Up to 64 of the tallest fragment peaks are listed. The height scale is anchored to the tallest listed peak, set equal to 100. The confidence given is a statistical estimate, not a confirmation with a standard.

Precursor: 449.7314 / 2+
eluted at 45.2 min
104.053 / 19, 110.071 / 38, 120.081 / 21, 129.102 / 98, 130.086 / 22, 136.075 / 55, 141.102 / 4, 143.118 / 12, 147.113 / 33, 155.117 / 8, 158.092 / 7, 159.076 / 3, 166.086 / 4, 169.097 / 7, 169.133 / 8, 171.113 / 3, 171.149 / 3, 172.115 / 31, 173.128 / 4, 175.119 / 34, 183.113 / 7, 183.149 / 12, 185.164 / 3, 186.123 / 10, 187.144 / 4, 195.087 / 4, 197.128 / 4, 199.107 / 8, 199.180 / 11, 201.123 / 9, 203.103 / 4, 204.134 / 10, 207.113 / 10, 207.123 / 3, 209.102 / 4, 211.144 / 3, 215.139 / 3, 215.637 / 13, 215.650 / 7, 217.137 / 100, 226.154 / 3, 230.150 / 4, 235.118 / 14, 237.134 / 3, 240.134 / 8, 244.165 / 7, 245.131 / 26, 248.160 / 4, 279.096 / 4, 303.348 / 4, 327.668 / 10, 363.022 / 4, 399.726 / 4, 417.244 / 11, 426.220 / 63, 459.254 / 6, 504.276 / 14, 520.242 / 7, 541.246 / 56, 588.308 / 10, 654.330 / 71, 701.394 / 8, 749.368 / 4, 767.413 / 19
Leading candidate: MLIDGHGR
Match probability: 0.98
Molecular formula: C37H63N13O11S
Calculated monoisotopic mass: 897.4491 Da
Error: -0.9 ppm
Matched intensity: 44%
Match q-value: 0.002
Order taken from the database: G5-G7
Fragment ions:
217.137 a2
654.330 y6
426.220 y4
541.246 y5
110.071 H immonium
175.119 y1
245.131 b2
767.413 y7
104.053 M immonium
327.668 y6 2+
158.092 y1-NH3
195.087 internal GH

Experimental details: Sample conditions: organism: microbial mat metagenome (Epsilon- and Gammaproteobacteria); material: filamentous microbial biofilm; setting: shallow-water marine gas vent, about 3 m depth; extract: total protein, Laemmli buffer and urea, in-gel trypsin digest; method: label-free nanoLC-MS/MS, C18, Q Exactive HF, data-dependent acquisition. Protease: trypsin.